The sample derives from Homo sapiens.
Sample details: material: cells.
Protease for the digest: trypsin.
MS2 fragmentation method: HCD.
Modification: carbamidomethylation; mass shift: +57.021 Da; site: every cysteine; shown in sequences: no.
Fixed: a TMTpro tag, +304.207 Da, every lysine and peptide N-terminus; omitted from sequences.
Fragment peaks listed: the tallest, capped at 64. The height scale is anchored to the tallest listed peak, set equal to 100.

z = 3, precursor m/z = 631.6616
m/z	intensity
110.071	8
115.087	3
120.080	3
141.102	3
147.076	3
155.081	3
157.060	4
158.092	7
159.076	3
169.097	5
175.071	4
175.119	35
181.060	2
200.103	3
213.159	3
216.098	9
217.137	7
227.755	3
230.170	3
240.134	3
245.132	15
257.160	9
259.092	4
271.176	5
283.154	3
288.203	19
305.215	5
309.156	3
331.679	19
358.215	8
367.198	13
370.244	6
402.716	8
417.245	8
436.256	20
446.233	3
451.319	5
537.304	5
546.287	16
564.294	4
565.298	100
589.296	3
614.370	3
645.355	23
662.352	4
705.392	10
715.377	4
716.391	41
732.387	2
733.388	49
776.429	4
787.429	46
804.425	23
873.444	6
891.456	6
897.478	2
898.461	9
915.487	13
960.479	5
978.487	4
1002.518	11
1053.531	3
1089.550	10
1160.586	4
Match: MEPAASSQAAVEELR
Probability: 0.99
PTMs: only the fixed ones; Error: -0.2 ppm; Explained intensity: 79%; Cleavages seen: 14 of 14; Protein match: SH3 domain-containing kinase-binding protein 1 (SH3KBP1, Q96B97); Protein's organism: Homo sapiens; Order not fixed by the main ion series: none
Fragment matches: y1 at 175.119, y2 at 288.203, y3 at 417.245, y4 at 546.287, y5 at 645.355, y6 at 716.391, y7 at 787.429, y8 at 915.487, y9 at 1002.518, y10 at 1089.550, y11 at 1160.586, b1 at 436.256, b2 at 565.298, b3 at 662.352, b4 at 733.388, b5 at 804.425, b6 at 891.456, b7 at 978.487, y1-NH3 at 158.092, y2-NH3 at 271.176, y8-H2O at 897.478, y8-NH3 at 898.461, b4-H2O at 715.377, b6-H2O at 873.444, b7-H2O at 960.479, a2 at 537.304, a4 at 705.392, a5 at 776.429, PA-CO internal at 141.102, SS-CO internal at 147.076, SS-H2O internal at 157.060, AS internal at 159.076, PA internal at 169.097, SS internal at 175.071, QA internal at 200.103, SQ internal at 216.098, PAA internal at 240.134, EE internal at 259.092, whole tag at 305.215